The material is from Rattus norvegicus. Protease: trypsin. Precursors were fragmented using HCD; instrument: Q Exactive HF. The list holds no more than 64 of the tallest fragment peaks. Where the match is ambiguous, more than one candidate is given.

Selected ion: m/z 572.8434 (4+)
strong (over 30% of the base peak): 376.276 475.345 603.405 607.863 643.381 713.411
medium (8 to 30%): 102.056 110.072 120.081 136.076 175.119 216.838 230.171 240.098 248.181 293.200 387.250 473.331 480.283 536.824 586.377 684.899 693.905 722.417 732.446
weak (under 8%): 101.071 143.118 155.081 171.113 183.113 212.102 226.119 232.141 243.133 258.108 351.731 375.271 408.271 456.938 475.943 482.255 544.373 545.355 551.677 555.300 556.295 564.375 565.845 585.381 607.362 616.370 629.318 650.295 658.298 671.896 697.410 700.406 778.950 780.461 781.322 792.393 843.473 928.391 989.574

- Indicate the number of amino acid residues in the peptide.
  16 residues.

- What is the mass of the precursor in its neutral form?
  2287.344 Da; that is (m/z − 1.00728) times 4.

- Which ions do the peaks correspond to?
  - 376.28: y1 +K[TMT6plex]
- 475.35: y2 +V
- 603.41: y3 +Q
- 732.45: y4 +E
- 387.25: b3^2 +[TMT6plex]-K[TMT6plex]AD
- 480.28: b5^2 +AD
- 536.82: b6^2 +L
- 607.86: b8^2 +AA
- 643.38: b9^2 +A
- 693.91: b10^2 +T
- 722.42: b11^2 +G
- 843.47: b13^2 +LE
- 586.38: y3-17
- 684.90: b10-18^2
- 713.41: b11-18^2
- 143.12: int. GL-28
- 171.11: int. GL
- 240.10: int. EQ-18
- 243.13: int. LE
- 258.11: int. EQ
- 101.07: immonium Q
- 102.06: immonium E
- 230.17: intact tag

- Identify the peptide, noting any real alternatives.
  [TMT6plex]-K[TMT6plex]ADADLAAATGLEQVK[TMT6plex]
Probability: 0.99
Other contenders: none

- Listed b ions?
  b3, b5, b6, b8, b9, b10, b11 and b13.

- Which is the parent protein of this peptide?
  Protein CUSTOS (Custos, Q5I034), residues 219 to 234 (shared; other genes: 2).

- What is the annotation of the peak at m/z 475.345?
  It is y2 at m/z 475.345: the last 2 residues (VK), charge 1+.